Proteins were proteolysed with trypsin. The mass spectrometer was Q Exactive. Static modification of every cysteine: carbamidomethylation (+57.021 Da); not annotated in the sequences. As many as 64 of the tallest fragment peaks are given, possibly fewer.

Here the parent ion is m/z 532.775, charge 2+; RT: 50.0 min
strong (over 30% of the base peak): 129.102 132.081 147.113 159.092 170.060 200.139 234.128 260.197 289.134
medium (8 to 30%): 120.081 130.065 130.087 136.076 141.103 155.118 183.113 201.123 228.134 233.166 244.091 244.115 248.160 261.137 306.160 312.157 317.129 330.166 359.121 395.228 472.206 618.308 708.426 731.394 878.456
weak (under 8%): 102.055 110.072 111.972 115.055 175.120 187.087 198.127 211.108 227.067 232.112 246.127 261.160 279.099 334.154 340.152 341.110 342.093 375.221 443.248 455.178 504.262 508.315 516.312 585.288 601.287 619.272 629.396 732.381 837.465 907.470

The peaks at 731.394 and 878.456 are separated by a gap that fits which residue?
The gap comes to 147.062. The residue that fits is phenylalanine (F), residue mass 147.068.

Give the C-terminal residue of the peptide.
K (lysine).

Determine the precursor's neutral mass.
Computed: 1063.535 Da. Method: (m/z − 1.00728) × 2.

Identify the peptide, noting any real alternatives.
  WFLNEDIK (99%)

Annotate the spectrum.
m/z 102.055: imm E
m/z 120.081: imm F
m/z 129.102: y1-H2O
m/z 130.087: y1-NH3
m/z 147.113: y1
m/z 159.092: imm W
m/z 260.197: y2
m/z 306.160: a2
m/z 334.154: b2
m/z 341.110: int(NED-H2O)
m/z 359.121: int(NED)
m/z 375.221: y3
m/z 472.206: int(LNED)
m/z 504.262: y4
m/z 601.287: y5-NH3
m/z 618.308: y5
m/z 731.394: y6
m/z 878.456: y7

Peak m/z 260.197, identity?
Peak at m/z 260.197, assigned y2: the last 2 residues (IK), charge 1+.